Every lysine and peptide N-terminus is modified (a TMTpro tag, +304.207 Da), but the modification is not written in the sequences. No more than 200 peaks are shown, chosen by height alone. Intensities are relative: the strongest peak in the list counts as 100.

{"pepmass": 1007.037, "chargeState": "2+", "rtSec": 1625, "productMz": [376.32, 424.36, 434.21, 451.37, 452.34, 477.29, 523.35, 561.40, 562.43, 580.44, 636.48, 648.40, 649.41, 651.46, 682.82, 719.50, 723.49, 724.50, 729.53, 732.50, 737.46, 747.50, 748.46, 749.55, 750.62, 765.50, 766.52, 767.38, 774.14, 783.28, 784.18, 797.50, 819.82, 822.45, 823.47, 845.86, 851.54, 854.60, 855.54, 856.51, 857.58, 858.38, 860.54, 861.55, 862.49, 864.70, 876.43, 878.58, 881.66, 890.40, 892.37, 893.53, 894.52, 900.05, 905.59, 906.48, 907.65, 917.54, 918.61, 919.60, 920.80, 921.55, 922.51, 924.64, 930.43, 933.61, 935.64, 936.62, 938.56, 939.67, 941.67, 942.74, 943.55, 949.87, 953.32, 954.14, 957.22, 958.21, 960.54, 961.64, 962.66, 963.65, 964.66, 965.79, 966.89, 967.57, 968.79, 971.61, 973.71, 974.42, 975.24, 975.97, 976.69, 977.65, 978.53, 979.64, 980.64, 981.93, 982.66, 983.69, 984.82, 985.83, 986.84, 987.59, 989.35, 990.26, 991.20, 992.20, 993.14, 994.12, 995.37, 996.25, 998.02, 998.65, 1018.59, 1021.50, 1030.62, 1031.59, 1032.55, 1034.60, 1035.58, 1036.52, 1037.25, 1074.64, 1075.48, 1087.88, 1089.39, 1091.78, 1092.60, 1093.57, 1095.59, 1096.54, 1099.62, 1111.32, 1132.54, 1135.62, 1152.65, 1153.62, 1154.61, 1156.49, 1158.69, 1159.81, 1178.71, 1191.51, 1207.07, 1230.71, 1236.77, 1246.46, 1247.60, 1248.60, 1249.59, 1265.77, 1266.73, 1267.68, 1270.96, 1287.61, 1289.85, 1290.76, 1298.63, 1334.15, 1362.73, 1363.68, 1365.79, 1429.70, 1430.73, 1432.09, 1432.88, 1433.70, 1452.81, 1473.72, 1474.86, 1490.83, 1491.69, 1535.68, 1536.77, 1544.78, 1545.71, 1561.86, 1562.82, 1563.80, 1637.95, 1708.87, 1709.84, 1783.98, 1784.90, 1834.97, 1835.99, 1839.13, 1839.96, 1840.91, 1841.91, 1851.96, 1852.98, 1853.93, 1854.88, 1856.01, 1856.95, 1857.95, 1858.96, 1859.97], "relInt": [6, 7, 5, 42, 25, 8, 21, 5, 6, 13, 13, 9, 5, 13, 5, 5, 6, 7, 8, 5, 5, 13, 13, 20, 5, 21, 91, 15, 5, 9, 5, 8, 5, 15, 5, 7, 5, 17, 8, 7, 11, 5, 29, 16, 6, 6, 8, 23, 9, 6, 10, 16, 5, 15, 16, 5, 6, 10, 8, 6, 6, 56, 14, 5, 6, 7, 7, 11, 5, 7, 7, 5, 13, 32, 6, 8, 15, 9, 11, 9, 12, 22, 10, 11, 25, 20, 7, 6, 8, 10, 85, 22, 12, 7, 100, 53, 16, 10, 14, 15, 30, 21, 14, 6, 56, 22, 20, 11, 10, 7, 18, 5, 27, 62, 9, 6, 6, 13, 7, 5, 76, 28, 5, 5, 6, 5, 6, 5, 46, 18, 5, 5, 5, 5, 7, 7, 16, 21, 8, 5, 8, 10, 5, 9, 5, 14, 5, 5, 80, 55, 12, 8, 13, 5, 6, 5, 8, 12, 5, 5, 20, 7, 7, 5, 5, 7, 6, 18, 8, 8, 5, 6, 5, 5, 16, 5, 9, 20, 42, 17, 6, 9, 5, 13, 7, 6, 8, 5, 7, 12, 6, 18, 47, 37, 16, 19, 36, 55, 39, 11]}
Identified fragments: a1 424.36; y1 451.37; b1 452.34; b2 523.35; y2-H2O 562.43; y2 580.44; b3 651.46; a4 737.46; b4-H2O 747.50; b4-NH3 or y3-H2O 748.46; b4 765.50; y3 766.52; y3 M+1 767.38; b5 822.45; b5 M+1 823.47; a6 893.53; b6 921.55; b6 M+1 922.51; y5-H2O 960.54; y5-H2O M+1 961.64; y5 978.53; y5 M+1 979.64; precursor-H2O^2 998.02; b7-NH3 1018.59; b7 1035.58; b7 M+1 1036.52; y6-H2O 1074.64; y6 1092.60; y6 M+1 1093.57; b8 1132.54; y8-H2O or b9-NH3 1230.71; b9 1247.60; y9 1362.73; y9 M+1 1363.68; b10 1433.70; y10-NH3 1473.72; y10-NH3 M+1 1474.86; y10 1490.83; y10 M+1 1491.69; b11-NH3 1545.71; y11 1561.86; b11 1562.82; b11 M+1 1563.80
Sequence: FAQNGVNPDWEK
How sure: 99%
Other contenders: n/a
PTMs: only the fixed ones
Calculated mass: 2012.0613 Da
Matched intensity: 35%
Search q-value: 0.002
Precursor neutral mass: 2012.059 Da
Termini: one end was not made by the enzyme

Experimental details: Taxon: Homo sapiens. Sample details: strain: HEK293T; material: cultured cells; extract: AHA-labelled newly synthesized proteins, streptavidin enrichment. The sample was digested using trypsin. Instrument: Orbitrap Fusion Lumos; fragmentation: CID. Expect fragment mass errors of up to 0.5 m/z.